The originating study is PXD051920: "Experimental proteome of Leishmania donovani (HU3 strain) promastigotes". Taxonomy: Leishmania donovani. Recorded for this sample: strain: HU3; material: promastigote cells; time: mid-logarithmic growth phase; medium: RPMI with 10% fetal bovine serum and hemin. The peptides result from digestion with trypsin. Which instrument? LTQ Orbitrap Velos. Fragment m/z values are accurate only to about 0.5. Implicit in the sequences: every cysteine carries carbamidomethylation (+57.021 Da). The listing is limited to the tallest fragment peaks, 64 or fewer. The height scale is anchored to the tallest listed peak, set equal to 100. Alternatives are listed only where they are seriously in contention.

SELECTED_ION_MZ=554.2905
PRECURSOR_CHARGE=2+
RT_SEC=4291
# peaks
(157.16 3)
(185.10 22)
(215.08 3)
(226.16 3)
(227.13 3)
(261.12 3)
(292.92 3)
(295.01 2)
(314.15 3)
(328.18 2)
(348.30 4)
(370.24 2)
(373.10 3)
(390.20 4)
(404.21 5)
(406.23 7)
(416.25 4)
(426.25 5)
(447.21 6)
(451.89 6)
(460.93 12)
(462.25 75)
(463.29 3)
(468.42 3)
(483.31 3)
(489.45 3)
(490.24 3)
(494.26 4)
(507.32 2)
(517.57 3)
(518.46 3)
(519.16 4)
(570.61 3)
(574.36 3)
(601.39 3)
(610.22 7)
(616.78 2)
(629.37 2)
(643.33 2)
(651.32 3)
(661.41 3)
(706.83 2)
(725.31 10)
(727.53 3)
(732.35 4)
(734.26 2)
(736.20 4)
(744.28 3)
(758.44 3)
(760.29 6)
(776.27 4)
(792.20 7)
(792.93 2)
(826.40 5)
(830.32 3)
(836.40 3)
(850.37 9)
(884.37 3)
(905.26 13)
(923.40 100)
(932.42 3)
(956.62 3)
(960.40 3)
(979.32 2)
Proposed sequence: ALPTDYVSNK, 99%
Mods: none
Elemental formula: C49H78N12O17
Precursor mass error: +5.1 ppm
Fragment matches:
a2	157.16
b2	185.10
y2	261.12
y3	348.30
y4	447.21
y8^2	462.25
y5	610.22
b6-H2O	643.33
b6	661.41
y6	725.31
a7	732.35
b7	760.29
y7	826.40
y8-H2O	905.26
y8	923.40